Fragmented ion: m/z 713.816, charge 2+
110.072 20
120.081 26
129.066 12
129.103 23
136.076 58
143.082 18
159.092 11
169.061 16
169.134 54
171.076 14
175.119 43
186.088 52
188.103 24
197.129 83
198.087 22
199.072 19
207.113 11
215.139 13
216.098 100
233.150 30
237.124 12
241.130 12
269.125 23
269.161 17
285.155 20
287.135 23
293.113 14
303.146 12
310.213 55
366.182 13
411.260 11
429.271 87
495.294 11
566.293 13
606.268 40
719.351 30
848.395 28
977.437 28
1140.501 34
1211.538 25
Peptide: NTAYEELGGMGER
Certainty: confident
Molecular formula: C58H91N17O23S; Calculated monoisotopic mass: 1425.6194 Da; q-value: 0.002; Measured neutral mass: 1425.617 Da; Specificity: one end was not made by the enzyme; Residues the ladder does not order: N1-T2, G8-E12
Assignments:
136.076: Imm-Y
175.119: y(1)
188.103: a(2)
198.087: b(2)-H2O
199.072: b(2)-NH3
216.098: b(2)
269.125: b(3)-H2O
287.135: b(3)
293.113: internal-YE
606.268: y(6)
719.351: y(7)
848.395: y(8)
977.437: y(9)
1140.501: y(10)
1211.538: y(11)

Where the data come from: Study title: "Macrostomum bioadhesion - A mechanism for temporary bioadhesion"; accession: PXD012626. Sampled organism(s): Macrostomum lignano. The protease here was trypsin. MS/MS on Q Exactive, fragmentation by HCD.